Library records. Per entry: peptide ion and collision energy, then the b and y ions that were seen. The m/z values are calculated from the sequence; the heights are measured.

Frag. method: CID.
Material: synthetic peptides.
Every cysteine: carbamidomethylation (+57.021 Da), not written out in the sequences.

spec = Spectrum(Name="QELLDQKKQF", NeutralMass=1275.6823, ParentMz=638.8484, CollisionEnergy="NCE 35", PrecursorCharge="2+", mass_to_charge=[484.2766, 492.2797, 510.2979, 556.3090, 574.8192, 599.3035, 678.3933, 855.4570, 983.5520, 1111.6106], relInt=[20, 50, 20, 1000, 30, 20, 10, 20, 50, 50], assignment=["b4", "b8^2", "y8^2", "b9^2", "y9^2", "b5", "y5", "b7", "b8", "b9"])

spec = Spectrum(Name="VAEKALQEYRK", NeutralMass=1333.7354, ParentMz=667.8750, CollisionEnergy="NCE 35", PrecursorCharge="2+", mass_to_charge=[300.1554, 303.2139, 418.7349, 428.2504, 454.2534, 466.2773, 499.2875, 518.3009, 582.8222, 595.3198, 612.3715, 618.3408, 723.3784, 740.4301, 836.4625, 869.4727, 907.4996, 1032.5360, 1035.5946, 1164.6372, 1188.6372], relInt=[60, 70, 20, 140, 120, 360, 230, 340, 420, 920, 190, 240, 430, 90, 680, 230, 1000, 60, 110, 50, 20], assignment=["b3", "y2", "y6^2", "b4", "y7^2", "y3", "b5", "y8^2", "y9^2", "y4", "b6", "y10^2", "y5", "b7", "y6", "b8", "y7", "b9", "y8", "y9", "b10"])

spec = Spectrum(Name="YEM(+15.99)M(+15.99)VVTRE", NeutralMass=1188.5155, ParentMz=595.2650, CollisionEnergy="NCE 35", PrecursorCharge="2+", mass_to_charge=[293.1132, 304.1616, 375.6944, 405.2092, 440.1486, 449.2121, 504.2776, 513.7333, 521.7385, 587.1840, 603.3461, 686.2524, 750.3815, 785.3208, 886.3685, 897.4169, 1026.4595, 1042.4696], relInt=[110, 150, 40, 460, 140, 520, 570, 120, 1000, 60, 200, 240, 270, 210, 70, 350, 20, 30], assignment=["b2", "y2", "y6^2", "y3", "b3", "y7^2", "y4", "y8^2", "b8^2", "b4", "y5", "b5", "y6", "b6", "b7", "y7", "y8", "b8"])

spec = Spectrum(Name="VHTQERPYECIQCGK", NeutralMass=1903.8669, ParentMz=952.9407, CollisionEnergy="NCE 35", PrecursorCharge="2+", mass_to_charge=[338.1823, 364.1649, 424.7223, 466.2408, 492.2235, 506.2540, 570.7753, 577.7521, 595.2834, 605.3076, 650.7906, 655.8026, 707.3326, 720.3239, 751.3846, 765.3382, 771.3619, 784.3532, 834.8771, 848.4373, 851.3773, 879.8879, 894.3808, 903.4065, 1011.5007, 1057.4441, 1140.5432, 1154.4969, 1300.5739, 1310.5980, 1413.6580, 1439.6406, 1541.7166, 1567.6992, 1668.7468, 1758.7687], relInt=[40, 330, 20, 60, 180, 20, 70, 90, 130, 150, 260, 70, 130, 60, 460, 540, 270, 60, 1000, 30, 330, 130, 260, 250, 150, 30, 640, 450, 120, 250, 470, 70, 530, 90, 200, 20], assignment=["b3", "y3", "b7^2", "b4", "y4", "b8^2", "b9^2", "y9^2", "b5", "y5", "b10^2", "y10^2", "b11^2", "y11^2", "b6", "y6", "b12^2", "y12^2", "y13^2", "b7", "b13^2", "b14^2", "y7", "y14^2", "b8", "y8", "b9", "y9", "b10", "y10", "b11", "y11", "b12", "y12", "y13", "b14"])

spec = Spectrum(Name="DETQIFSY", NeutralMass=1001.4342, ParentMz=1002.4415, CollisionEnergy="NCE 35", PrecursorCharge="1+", mass_to_charge=[346.1245, 474.1831, 529.2657, 587.2672, 657.3243, 734.3356, 758.3719, 821.3676], relInt=[40, 150, 60, 900, 60, 940, 110, 1000], assignment=["b3", "b4", "y4", "b5", "y5", "b6", "y6", "b7"])

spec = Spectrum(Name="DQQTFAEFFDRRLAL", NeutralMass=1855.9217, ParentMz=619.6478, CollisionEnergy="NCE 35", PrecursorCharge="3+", mass_to_charge=[244.0928, 314.7163, 372.1514, 473.1991, 519.2982, 583.8195, 628.4253, 692.8723, 693.3097, 743.4523, 807.4254, 863.4208], relInt=[90, 40, 30, 20, 50, 50, 20, 140, 130, 540, 1000, 10], assignment=["b2", "y5^2", "b3", "b4", "y8^2", "y9^2", "y5", "y11^2", "b11^2", "y6", "y13^2", "b14^2"])

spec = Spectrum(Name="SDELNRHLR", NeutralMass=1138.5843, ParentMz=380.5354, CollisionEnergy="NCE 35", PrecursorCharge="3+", mass_to_charge=[175.1190, 203.0663, 288.2030, 291.1852, 332.1089, 348.2066, 404.7487, 425.2619, 426.7016, 469.2700, 526.7834], relInt=[70, 110, 20, 20, 30, 100, 190, 30, 20, 1000, 170], assignment=["y1", "b2", "y2", "y4^2", "b3", "y5^2", "y6^2", "y3", "b7^2", "y7^2", "y8^2"])

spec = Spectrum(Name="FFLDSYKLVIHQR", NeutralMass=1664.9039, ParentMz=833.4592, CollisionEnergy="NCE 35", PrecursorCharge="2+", mass_to_charge=[295.1441, 303.1775, 408.2282, 440.2365, 447.2876, 451.2263, 507.7684, 523.2551, 528.8193, 553.3205, 557.3026, 572.3353, 610.2871, 613.8446, 629.8488, 652.3889, 682.3741, 686.3908, 746.4034, 759.9250, 765.4730, 773.3505, 893.5679, 901.4454, 1014.5295, 1056.6312, 1113.5979, 1143.6633, 1226.6820, 1258.6902, 1363.7408, 1371.7743, 1491.7994, 1518.8428], relInt=[120, 100, 40, 480, 50, 10, 10, 110, 20, 860, 30, 260, 80, 40, 170, 830, 20, 540, 80, 200, 1000, 150, 620, 70, 360, 340, 380, 400, 240, 280, 150, 130, 120, 20], assignment=["b2", "y2", "b3", "y3", "y7^2", "b7^2", "b8^2", "b4", "y8^2", "y4", "b9^2", "y9^2", "b5", "b10^2", "y10^2", "y5", "b11^2", "y11^2", "b12^2", "y12^2", "y6", "b6", "y7", "b7", "b8", "y8", "b9", "y9", "b10", "y10", "b11", "y11", "b12", "y12"])

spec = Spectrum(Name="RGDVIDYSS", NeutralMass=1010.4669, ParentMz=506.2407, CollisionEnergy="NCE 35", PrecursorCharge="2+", mass_to_charge=[193.0819, 328.6718, 329.1568, 356.1452, 410.2034, 428.2252, 453.7194, 471.1722, 541.3093, 584.2562, 656.3362, 683.3246, 798.3516, 819.3995, 906.4316], relInt=[121, 22, 22, 77, 143, 110, 1000, 231, 176, 55, 209, 99, 33, 461, 264], assignment=["y2", "b6^2", "b3", "y3", "b7^2", "b4", "b8^2", "y4", "b5", "y5", "b6", "y6", "y7", "b7", "b8"])